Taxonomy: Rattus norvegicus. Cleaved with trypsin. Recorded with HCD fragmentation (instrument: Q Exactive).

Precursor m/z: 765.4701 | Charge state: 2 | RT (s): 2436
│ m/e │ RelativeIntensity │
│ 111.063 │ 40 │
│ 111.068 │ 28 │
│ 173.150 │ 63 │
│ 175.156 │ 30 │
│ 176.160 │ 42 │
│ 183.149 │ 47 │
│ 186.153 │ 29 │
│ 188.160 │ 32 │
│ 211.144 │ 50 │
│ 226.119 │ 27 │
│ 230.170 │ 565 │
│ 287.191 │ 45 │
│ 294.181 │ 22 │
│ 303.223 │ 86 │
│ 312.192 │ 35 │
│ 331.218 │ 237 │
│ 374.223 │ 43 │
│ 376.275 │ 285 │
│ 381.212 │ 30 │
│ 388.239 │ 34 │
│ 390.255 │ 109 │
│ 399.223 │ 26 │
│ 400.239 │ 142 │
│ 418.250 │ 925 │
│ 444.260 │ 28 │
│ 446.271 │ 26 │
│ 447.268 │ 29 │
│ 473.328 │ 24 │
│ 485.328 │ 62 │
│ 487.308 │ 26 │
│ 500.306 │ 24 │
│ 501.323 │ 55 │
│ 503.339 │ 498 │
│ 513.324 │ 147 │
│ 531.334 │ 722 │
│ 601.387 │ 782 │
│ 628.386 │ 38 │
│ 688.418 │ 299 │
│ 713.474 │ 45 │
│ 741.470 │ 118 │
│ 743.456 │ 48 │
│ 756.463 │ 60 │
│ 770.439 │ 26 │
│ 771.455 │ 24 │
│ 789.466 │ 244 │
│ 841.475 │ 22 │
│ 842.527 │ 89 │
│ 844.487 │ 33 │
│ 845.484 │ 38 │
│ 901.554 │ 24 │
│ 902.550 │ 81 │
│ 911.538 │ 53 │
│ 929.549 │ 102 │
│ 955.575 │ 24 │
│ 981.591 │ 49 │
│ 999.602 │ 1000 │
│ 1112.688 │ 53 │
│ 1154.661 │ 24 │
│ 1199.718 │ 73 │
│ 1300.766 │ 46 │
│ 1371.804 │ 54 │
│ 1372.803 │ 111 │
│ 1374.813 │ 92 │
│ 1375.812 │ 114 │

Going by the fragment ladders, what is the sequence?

Given a precursor m/z of 765.4701 and a charge of 2+, the neutral mass equals 1528.926 Da.

y ladder, starting at 19.018 for water plus a proton, read from the C-terminus:
y1 376.275: +357.257 = K(+229.16)
y3 601.387: +225.112 = a gap, perhaps P + Q
y4 688.418: +87.031 = S
y5 789.466: +101.048 = T
y6 902.550: +113.084 = L/I
y7 999.602: +97.052 = P
y8 1112.688: +113.086 = L/I
y9 1199.718: +87.030 = S
Intact peptide (MH+) less the final y ion: 330.21 = T with the terminal +229.16

With a proton (1.007) as the starting point, the b ladder from the N-terminus reads:
b1 331.218: +330.211 = T with the terminal +229.16
b2 418.250: +87.032 = S
b3 531.334: +113.084 = L/I
b4 628.386: +97.052 = P
b5 741.470: +113.084 = L/I
b7 929.549: +188.079 = a gap, perhaps G + M, or S + T
b9 1154.661: +225.112 = a gap, perhaps P + Q
Last b ion to whole peptide (MH+, less water): 357.26 = K(+229.16)

What the steps support is [TMT6plex]-TSLPLTS<gap 225.112>K[TMT6plex]; they leave the rest open. L stands for leucine or isoleucine, which have the same mass.

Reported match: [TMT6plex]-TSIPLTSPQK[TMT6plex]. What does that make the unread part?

PQ accounts for the 225.112 gap (calc. 225.111).
Its calculated mass is 1528.923 Da, and the precursor gives 1528.926.

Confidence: very high
Peak identities: int. IP-CO = 183.149 | int. IP = 211.144 | int. PQ = 226.119 | cleaved tag = 230.170 | int. PLT-H2O = 294.181 | a1 = 303.223 | int. PLT = 312.192 | b1 = 331.218 | y1 = 376.275 | a2 = 390.255 | int. PLTS = 399.223 | b2-H2O = 400.239 | b2 = 418.250 | y2-NH3 = 487.308 | y7^2+ = 500.306 | a3 = 503.339 | b3-H2O = 513.324 | b3 = 531.334 | y3 = 601.387 | b4 = 628.386 | y4 = 688.418 | a5 = 713.474 | b5 = 741.470 | precursor-H2O^2+ = 756.463 | y5-H2O = 771.455 | y5 = 789.466 | a7 = 901.554 | y6 = 902.550 | b7-H2O = 911.538 | b7 = 929.549 | y7-H2O = 981.591 | y7 = 999.602 | y8 = 1112.688 | b9 = 1154.661 | y9 = 1199.718